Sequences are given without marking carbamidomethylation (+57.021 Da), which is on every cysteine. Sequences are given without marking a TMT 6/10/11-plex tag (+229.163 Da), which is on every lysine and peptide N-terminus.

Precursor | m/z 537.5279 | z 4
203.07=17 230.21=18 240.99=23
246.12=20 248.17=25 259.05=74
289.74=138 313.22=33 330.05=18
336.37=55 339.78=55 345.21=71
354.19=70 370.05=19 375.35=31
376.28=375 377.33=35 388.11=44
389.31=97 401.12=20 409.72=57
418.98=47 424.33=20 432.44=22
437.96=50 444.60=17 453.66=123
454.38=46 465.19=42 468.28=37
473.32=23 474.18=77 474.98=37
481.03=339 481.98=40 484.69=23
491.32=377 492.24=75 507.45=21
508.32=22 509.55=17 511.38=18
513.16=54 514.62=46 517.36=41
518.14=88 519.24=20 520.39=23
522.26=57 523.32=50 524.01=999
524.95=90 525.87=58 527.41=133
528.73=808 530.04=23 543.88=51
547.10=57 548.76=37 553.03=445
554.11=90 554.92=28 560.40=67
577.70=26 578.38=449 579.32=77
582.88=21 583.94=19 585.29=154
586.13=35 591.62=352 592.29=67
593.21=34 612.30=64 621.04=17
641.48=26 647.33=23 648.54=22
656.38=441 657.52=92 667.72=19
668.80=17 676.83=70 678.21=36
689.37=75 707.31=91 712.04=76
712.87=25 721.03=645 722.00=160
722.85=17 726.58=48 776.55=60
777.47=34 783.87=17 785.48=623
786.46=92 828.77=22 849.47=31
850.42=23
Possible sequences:
* HTPLVEFEEEESDK (99%)
Molecular formula: C89[13C]8H149N19[15N]2O33; Calculated monoisotopic mass: 2146.0836 Da; Mass error: -0.5 ppm; Backbone bonds with an ion: 10 of 13; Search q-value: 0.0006; Protein: Methylcrotonoyl-CoA carboxylase subunit alpha, mitochondrial (MCCC1, Q96RQ3); Neutral mass: 2146.082 Da; Residues whose order the peaks leave open: H1-T2, P3-V5
Peak identities:
721.03 → b10^2
785.48 → b11^2
578.38 → y3
656.38 → b9^2
491.32 → y2
376.28 → y1
591.62 → b8^2
289.74 → y3^2
527.41 → b7^2
453.66 → b6^2
389.31 → b5^2
707.31 → y4
579.32 → y3+i
492.24 → y2+i
468.28 → b2
377.33 → y1+i

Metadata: Organism(s): Homo sapiens. Proteins were proteolysed with trypsin. Mass spectrometer Orbitrap Fusion, fragmentation CID. Expect fragment mass errors of up to 0.5 m/z.